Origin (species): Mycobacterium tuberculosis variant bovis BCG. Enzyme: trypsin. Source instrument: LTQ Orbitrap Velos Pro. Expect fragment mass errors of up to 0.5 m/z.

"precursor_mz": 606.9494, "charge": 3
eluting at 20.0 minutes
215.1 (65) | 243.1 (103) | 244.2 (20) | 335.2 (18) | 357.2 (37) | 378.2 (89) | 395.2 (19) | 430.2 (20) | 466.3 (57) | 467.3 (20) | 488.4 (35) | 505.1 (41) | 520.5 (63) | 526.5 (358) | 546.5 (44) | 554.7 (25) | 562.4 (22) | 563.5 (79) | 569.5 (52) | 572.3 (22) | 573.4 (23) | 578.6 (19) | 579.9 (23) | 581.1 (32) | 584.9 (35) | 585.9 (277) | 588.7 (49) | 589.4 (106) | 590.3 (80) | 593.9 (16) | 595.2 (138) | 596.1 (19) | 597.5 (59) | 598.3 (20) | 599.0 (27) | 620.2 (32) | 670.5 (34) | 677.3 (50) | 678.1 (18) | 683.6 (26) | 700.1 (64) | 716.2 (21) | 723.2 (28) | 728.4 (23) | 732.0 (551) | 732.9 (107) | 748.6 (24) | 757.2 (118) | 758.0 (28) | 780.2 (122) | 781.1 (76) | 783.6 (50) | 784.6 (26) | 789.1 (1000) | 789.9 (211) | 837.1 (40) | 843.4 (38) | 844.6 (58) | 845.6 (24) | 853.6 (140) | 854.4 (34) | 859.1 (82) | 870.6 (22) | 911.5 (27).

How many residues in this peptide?
It has 15 residues.

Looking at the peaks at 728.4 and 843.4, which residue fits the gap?
For a gap of 115.0, the match is aspartate (D), with residue mass 115.0.

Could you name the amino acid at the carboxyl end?
K, that is, lysine.

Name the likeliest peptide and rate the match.
LENPEQHKDFDTAM(ox)K [almost certain]

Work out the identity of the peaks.
ion	m/z
b2	243.1
b3	357.2
y4	466.3
y4 iso1	467.3
y13³⁺	526.5
b11²⁺	677.3
y6	728.4
y12²⁺	732.0
y13-H2O²⁺ or y13-NH3²⁺	780.2
y13²⁺	789.1
y7	843.4
y14²⁺	853.6

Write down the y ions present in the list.
y4, y6, y7, y12, y13 and y14.

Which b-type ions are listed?
b2, b3 and b11.

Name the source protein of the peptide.
Cell division protein FtsX (ftsX, P9WG19), residues 130 to 144.

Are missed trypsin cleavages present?
1 altogether: after K8.